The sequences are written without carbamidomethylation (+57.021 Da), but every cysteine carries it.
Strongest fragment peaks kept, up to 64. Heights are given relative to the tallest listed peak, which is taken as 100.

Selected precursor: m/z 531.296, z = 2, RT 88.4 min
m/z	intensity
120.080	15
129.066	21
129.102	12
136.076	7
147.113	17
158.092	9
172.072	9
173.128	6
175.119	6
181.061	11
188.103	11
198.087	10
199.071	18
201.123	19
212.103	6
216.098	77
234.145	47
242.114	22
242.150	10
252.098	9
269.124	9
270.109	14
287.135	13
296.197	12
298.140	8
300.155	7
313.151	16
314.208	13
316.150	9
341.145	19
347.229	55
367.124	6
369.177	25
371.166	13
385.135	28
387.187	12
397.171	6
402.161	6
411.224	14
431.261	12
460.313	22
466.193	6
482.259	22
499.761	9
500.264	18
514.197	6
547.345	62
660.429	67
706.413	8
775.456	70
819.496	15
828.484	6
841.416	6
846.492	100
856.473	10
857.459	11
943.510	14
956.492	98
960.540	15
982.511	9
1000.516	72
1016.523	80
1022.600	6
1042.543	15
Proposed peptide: TNADLSILSK (very strong)
Calculated mass: 1060.5764 Da | Matched intensity: 55% | Backbone bonds with an ion: 9 of 9 | From protein: Cytosol aminopeptidase (g.22071, A0A1B6F9Z0) | Precursor neutral mass: 1060.577 Da
Labelled peaks: 129.102 (y1-H2O), 147.113 (y1), 173.128 (internal LS-CO), 188.103 (a2), 198.087 (b2-H2O), 199.071 (b2-NH3), 201.123 (internal LS), 216.098 (b2), 234.145 (y2), 269.124 (b3-H2O), 270.109 (b3-NH3), 287.135 (b3), 296.197 (internal LSI-H2O), 298.140 (internal DLS-H2O), 300.155 (internal ADL), 314.208 (internal LSI), 316.150 (internal DLS), 347.229 (y3), 385.135 (b4-NH3), 387.187 (internal ADLS), 402.161 (b4), 460.313 (y4), 547.345 (y5), 660.429 (y6), 775.456 (y7), 828.484 (y8-H2O), 846.492 (y8), 943.510 (y9-NH3), 960.540 (y9)

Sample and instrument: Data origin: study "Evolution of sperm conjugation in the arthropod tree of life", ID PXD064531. The sample: organism: Cuerna striata; material: spermatostyles (pooled from several males); extract: SDS-PAGE gel slice, in-gel tryptic digest; fraction: gel slice 2. Peptides were produced with trypsin as the protease. Data were collected on Orbitrap Fusion Lumos.